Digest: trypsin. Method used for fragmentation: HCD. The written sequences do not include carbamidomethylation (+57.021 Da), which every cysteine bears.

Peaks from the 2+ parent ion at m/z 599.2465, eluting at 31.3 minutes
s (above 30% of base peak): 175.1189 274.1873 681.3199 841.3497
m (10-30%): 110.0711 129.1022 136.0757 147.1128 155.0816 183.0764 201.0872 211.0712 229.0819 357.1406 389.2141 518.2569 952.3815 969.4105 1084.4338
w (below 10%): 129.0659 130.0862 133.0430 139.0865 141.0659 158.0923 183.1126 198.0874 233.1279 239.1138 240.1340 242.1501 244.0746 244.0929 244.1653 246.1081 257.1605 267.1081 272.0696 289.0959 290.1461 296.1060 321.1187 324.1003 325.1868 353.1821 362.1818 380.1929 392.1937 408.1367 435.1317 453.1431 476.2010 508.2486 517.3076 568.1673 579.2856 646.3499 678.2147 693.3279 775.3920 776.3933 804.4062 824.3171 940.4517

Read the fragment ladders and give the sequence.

Neutral mass 1196.478 Da (precursor m/z 599.2465, 2+).

The y series is read from the C-terminus and starts from water plus a proton (19.018):
y1 175.1189: +156.1011 = R
y2 274.1873: +99.0684 = V
y3 389.2141: +115.0268 = D
y4 518.2569: +129.0428 = E
y5 681.3199: +163.0630 = Y
y6 841.3497: +160.0298 = C(+57.02)
y7 969.4105: +128.0608 = Q
y8 1084.4338: +115.0233 = D
Delta mass, final y ion to intact peptide (MH+): 113.05 = A with the terminal +42.01

b ions: N-terminus first, starting mass one proton (1.007):
b2 229.0819: +228.0746 = a mass that would fit M + P, or N + N
b3 357.1406: +128.0587 = Q

The peptide in the match is [+42.0106]-ADQCYEDVR, at 1196.477 Da by calculation.

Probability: 99%
Peak assignments:
ion	m/z
y1	175.1189
y2	274.1873
y3	389.2141
y4	518.2569
y5	681.3199
y6	841.3497
y7	969.4105
y8	1084.4338
b2	229.0819
b3	357.1406
y1-NH3	158.0923
y2-NH3	257.1605
y6-NH3	824.3171
y7-NH3	952.3815
y7-H2O^2	476.2010
b2-H2O	211.0712
a2	201.0872
int DQ	244.0929
int QC	289.0959
int CY-CO	296.1060
int CY	324.1003
int YED	408.1367
int CYE-H2O	435.1317
int CYE	453.1431
int CYED	568.1673
C(cam) immonium	133.0430
Y immonium	136.0757